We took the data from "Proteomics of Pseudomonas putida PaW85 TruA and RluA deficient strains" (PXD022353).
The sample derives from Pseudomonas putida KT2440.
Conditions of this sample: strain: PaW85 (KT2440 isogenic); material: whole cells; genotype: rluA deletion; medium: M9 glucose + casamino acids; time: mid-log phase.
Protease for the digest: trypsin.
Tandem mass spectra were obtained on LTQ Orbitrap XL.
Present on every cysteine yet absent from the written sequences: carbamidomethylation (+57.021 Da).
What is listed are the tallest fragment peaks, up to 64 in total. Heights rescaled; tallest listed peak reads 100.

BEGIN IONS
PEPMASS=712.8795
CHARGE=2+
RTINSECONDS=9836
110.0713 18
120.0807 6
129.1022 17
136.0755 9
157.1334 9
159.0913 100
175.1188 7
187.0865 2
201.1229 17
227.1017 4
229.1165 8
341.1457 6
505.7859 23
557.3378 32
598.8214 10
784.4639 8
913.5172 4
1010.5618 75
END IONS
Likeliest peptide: EVWPENLPLTAR
Posterior probability: 0.99
PTMs: none; Elemental formula: C65H101N17O19; Error: -1.1 ppm; Share of listed intensity explained: 83%; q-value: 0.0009; Source protein: XenA (xenA, Q88NF7); Protein's organism: Pseudomonas putida; Order not fixed by the main ion series: E1-V2, N6-L7, P8-A11
Ion assignments: 159.0913 (immonium W) | 175.1188 (y1) | 201.1229 (a2) | 227.1017 (internal-PE) | 229.1165 (b2) | 341.1457 (internal-PEN) | 505.7859 (y9++) | 557.3378 (y5) | 598.8214 (y10++) | 784.4639 (y7) | 913.5172 (y8) | 1010.5618 (y9)